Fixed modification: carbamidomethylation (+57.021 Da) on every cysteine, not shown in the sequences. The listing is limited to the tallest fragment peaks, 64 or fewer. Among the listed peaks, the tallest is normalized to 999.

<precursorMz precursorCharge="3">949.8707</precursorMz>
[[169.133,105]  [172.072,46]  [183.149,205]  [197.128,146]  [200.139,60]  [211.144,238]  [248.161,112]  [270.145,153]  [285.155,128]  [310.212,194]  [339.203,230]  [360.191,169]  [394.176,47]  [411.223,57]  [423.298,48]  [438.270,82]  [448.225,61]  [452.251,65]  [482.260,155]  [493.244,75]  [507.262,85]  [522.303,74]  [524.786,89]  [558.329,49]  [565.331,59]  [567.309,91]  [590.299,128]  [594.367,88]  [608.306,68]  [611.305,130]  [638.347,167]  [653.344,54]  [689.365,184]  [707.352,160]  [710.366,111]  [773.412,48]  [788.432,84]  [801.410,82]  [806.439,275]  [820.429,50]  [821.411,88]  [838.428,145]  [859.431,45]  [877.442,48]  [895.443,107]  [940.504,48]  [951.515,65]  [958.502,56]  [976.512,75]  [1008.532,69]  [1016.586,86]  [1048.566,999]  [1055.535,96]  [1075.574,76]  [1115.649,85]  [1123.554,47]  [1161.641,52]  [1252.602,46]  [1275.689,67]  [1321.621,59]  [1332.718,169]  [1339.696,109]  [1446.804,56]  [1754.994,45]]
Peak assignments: 248.161 y2, 411.223 y3, 482.260 y4, 611.305 y5, 710.366 y6, 838.428 y7, 951.515 y8, 1048.566 y9, 524.786 y9²⁺, 1161.641 y10, 1275.689 y11, 638.347 y11²⁺, 1332.718 y12, 1754.994 y16, 895.443 b8, 820.429 y7-H2O, 821.411 y7-NH3, 270.145 b3-H2O, 877.442 b8-H2O, 976.512 b9-H2O, 1075.574 b10-H2O, 169.133 int(VP-CO), 172.072 int(GN), 183.149 int(PL-CO), 197.128 int(VP), 211.144 int(PL), 285.155 int(IGN), 310.212 int(VPL), 339.203 int(PIQ), 360.191 int(PVY), 423.298 int(PLVI), 438.270 int(NIPI), 507.262 int(PVYF), 567.309 int(PIQVE), 608.306 int(PVYFT)
Peptide: STVPVYFTVVPLVIGNIPIQVEAYTK (99%)
Modifications: none
Calculated monoisotopic mass: 2846.5834 Da
Precursor error: +2.4 ppm
Explained intensity: 67%
Bond coverage: 13 of 25
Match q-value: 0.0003
Measured neutral mass: 2846.590 Da
Order not fixed by the main ion series: S1-T8, P11-I14, T25-K26
Apparently also in the isolation window: HGITIMNQIDECVGNLDDLFGFLTK/3 at m/z 950.80, with 522.303 b5, 565.331 y5, 653.344 b6, 1008.532 b9, 1055.535 y9, 1123.554 b10, 1252.602 b11

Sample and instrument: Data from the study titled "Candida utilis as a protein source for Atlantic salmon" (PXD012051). The analysed material came from Salmo salar. Experimental condition: material: blood plasma. Peptides were produced with trypsin as the protease. Which instrument? Q Exactive.